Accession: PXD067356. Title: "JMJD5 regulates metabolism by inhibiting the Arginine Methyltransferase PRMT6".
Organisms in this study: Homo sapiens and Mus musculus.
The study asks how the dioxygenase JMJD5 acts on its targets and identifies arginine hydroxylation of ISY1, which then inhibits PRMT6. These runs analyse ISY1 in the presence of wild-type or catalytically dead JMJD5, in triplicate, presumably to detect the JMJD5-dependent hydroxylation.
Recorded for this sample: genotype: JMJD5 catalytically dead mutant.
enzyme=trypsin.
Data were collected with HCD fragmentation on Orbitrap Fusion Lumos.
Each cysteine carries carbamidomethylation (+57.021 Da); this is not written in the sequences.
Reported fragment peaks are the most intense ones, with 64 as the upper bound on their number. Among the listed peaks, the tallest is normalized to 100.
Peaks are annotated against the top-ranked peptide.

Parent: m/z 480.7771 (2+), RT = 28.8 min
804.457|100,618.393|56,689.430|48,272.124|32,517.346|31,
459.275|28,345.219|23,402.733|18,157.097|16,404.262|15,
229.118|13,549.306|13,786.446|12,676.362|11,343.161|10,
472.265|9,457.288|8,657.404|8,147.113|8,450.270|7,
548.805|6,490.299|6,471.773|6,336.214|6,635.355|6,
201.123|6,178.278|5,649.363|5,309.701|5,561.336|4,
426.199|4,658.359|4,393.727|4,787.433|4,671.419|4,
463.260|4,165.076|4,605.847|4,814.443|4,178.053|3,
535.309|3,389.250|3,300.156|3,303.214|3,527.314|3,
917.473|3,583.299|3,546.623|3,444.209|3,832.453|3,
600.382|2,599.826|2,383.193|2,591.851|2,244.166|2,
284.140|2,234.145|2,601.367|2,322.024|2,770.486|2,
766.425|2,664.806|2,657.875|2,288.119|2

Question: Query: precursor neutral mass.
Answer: Using (m/z − 1.00728) × 2, the mass is 959.540 Da.

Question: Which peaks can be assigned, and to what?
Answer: 147.113 (y1) | 157.097 (b1) | 272.124 (b2) | 288.119 (int(DAT)) | 303.214 (y2) | 309.701 (y5^2) | 336.214 (y6-H2O^2) | 343.161 (b3) | 345.219 (y6^2) | 393.727 (y7-H2O^2) | 402.733 (y7^2) | 404.262 (y3) | 426.199 (b4-H2O) | 444.209 (b4) | 471.773 (p-H2O^2) | 472.265 (p-NH3^2) | 517.346 (y4) | 600.382 (y5-H2O) | 601.367 (y5-NH3) | 618.393 (y5) | 671.419 (y6-H2O) | 689.430 (y6) | 786.446 (y7-H2O) | 787.433 (y7-NH3) | 804.457 (y7) | 814.443 (b7)

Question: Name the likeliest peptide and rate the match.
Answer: (carb)-IDATLTRK [probable]

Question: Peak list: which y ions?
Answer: y1, y2, y3, y4, y5, y6 and y7.